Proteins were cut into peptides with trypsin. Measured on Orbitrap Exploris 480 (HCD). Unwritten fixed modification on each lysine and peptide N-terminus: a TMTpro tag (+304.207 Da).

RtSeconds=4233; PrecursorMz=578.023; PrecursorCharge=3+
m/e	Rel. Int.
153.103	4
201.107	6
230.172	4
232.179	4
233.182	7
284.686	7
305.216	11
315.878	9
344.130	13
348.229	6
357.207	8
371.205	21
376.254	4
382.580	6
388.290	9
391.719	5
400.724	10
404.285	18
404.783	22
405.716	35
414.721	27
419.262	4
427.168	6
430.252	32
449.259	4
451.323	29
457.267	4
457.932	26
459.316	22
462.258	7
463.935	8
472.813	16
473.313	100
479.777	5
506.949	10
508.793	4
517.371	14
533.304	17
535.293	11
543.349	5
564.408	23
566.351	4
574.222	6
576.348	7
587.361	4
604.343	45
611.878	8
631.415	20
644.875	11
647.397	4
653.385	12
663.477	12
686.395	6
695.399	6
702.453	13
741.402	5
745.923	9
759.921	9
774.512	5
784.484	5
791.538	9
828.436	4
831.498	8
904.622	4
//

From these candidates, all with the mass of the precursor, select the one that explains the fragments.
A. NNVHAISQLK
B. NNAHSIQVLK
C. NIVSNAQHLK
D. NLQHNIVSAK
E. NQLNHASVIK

Option B. Looking at matched b and y ions, we get 4 for A, 13 for B, 4 for C, 2 for D and 5 for E.

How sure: 99%
Fragment ions:
451.323,y1 +K
564.408,y2 +L
663.477,y3 +V
791.538,y4 +Q
904.622,y5 +I
419.262,b1 +N
533.304,b2 +N
604.343,b3 +A
741.402,b4 +H
371.205,b4++
828.436,b5 +S
414.721,b5++
535.293,b7++ +IQ
774.512,y4-NH3
405.716,b5-H2O++
462.258,b6-H2O++
576.348,a3
305.216,whole tag